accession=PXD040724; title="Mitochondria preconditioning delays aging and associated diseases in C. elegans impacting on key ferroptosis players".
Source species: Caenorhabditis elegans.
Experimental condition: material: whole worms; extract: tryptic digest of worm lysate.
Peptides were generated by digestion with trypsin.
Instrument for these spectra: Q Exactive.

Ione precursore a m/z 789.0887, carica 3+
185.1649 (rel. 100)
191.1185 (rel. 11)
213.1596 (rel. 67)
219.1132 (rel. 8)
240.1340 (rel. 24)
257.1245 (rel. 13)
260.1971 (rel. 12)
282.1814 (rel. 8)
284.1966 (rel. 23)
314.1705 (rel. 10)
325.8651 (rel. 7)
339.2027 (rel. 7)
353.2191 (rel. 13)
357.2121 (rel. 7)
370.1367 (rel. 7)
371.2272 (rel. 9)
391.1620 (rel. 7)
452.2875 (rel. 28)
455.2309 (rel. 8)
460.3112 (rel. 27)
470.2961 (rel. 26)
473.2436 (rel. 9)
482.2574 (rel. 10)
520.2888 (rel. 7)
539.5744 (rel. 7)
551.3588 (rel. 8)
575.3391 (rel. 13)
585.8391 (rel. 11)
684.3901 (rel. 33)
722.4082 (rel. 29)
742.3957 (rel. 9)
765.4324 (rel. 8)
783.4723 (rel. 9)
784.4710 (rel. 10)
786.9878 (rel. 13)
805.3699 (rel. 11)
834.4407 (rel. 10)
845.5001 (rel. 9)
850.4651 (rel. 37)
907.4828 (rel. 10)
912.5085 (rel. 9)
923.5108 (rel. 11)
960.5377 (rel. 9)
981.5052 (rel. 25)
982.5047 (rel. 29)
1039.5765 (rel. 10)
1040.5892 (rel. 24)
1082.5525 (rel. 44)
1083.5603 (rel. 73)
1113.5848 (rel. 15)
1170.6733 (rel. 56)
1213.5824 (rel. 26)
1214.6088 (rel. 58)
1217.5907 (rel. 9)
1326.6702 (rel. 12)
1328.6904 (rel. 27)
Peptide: IVASVVDVQQLMTMQFDSLIK, 99%
Mass error: +0.4 ppm
Intensity explained: 55%
Source protein: Nuclear Pore complex Protein (npp-9, Q86G90)
Residues: 11-31
Species: Caenorhabditis elegans
Measured neutral mass: 2364.244 Da
Fragment matches: 260.1971 [y2] | 460.3112 [y4] | 575.3391 [y5] | 722.4082 [y6] | 850.4651 [y7] | 981.5052 [y8] | 1082.5525 [y9] | 1213.5824 [y10] | 1326.6702 [y11] | 213.1596 [b2] | 284.1966 [b3] | 371.2272 [b4] | 470.2961 [b5] | 684.3901 [b7] | 1039.5765 [b10] | 353.2191 [b4-H2O] | 452.2875 [b5-H2O] | 551.3588 [b6-H2O] | 185.1649 [a2] | 257.1245 [internal-QQ] | 314.1705 [internal-VVD] | 357.2121 [internal-VASV] | 391.1620 [internal-QFD] | 982.5047 [y8 iso1]